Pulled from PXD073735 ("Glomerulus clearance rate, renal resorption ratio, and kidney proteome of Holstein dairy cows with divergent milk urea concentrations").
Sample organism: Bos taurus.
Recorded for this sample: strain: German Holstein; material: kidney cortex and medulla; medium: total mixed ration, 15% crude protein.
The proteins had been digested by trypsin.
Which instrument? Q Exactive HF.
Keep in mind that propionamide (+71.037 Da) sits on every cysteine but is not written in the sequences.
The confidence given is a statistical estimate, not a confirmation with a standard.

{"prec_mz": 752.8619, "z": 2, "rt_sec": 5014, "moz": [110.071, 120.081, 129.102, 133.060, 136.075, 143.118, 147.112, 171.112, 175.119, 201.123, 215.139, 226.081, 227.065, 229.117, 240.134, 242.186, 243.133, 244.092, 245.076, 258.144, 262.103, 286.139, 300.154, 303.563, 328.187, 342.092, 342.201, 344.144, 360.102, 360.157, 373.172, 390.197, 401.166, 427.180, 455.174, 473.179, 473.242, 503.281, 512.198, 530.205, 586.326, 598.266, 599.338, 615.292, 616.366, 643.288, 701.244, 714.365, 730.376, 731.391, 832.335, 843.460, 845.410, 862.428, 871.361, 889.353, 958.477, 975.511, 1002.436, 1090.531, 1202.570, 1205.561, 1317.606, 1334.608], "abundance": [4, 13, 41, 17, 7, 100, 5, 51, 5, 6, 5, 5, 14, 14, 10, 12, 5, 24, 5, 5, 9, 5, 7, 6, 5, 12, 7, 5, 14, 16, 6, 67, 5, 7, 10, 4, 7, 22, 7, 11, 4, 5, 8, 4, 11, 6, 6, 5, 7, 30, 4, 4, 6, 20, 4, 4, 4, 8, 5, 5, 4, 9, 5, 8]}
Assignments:
133.060  y1 +N
262.103  y2 +E
390.197  y3 +K
503.281  y4 +L
616.366  y5 +L
731.391  y6 +D
862.428  y7 +M
975.511  y8 +L
1090.531  y9 +D
1205.561  y10 +D
1334.608  y11 +E
171.112  b2 +GI
300.154  b3 +E
530.205  b5 +DD
643.288  b6 +L
889.353  b8 +MD
1002.436  b9 +L
244.092  y2-H2O
245.076  y2-NH3
373.172  y3-NH3
599.338  y5-NH3
714.365  y6-NH3
845.410  y7-NH3
958.477  y8-NH3
512.198  b5-H2O
143.118  a2
615.292  a6
201.123  int DL-CO
215.139  int IE-CO
229.117  int DL
240.134  int KE-H2O
242.186  int LK
243.133  int IE
258.144  int KE
342.092  int EDD-H2O
342.201  int DLL
344.144  int DDL
360.102  int EDD
360.157  int DLM
473.242  int LMDL
Peptide: GIEDDLMDLLKEN
Estimated confidence: very high
Chemical formula: C63H105N15O25S
Monoisotopic mass: 1503.7127 Da
Precursor error: -2.3 ppm
Intensity explained: 76%
Bond coverage: 11 of 12
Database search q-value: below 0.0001
Measured neutral mass: 1503.709 Da